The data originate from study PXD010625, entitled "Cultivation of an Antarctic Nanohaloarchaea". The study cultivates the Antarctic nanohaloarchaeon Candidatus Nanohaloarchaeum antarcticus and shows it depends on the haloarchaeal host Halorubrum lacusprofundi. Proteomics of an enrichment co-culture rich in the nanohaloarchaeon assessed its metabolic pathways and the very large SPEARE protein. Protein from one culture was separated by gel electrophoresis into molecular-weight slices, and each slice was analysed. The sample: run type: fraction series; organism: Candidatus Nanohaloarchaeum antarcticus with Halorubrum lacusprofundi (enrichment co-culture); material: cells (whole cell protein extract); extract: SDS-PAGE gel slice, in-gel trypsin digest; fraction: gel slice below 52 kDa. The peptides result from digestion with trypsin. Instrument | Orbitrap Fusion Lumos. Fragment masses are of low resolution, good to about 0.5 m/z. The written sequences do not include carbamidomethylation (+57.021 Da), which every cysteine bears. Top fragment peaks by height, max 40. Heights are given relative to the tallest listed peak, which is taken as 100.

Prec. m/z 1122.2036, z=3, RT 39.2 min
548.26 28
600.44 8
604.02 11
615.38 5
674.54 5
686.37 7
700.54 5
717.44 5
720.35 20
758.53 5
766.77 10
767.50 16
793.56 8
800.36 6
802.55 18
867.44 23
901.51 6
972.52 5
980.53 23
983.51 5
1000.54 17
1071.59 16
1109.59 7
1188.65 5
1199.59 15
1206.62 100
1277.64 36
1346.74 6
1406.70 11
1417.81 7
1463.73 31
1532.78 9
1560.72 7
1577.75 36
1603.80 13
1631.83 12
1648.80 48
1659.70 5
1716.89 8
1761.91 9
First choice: HKGEYANTVAQFADAIANGEAPELFGDGSQTR (prob. 0.99)
Mods: none | Chemical formula: C145H218N42O51 | Theoretical neutral mass: 3363.5756 Da | Precursor mass error: +4.0 ppm | Backbone bonds with an ion: 22 of 31 | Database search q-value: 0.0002 | Measured neutral mass: 3363.589 Da | Residues whose order the peaks leave open: H1-Y5, G26-D27, G28-R32
Assignments:
548.26  y5+
720.35  y7+
867.44  y8+
980.53  y9+
1109.59  y10+
1206.62  y11+
604.02  y11++
1277.64  y12+
1406.70  y13+
1463.73  y14+
1577.75  y15+
1648.80  y16+
1761.91  y17+
615.38  b5+
686.37  b6+
800.36  b7+
901.51  b8+
1000.54  b9+
1071.59  b10+
1199.59  b11+
600.44  b11++
1346.74  b12+
1417.81  b13+
1532.78  b14+
766.77  b14++
1603.80  b15+
802.55  b15++
1716.89  b16+
1188.65  y11-H2O+
1560.72  y15-NH3+
1631.83  y16-NH3+
983.51  b9-NH3+
793.56  b15-H2O++
972.52  a9+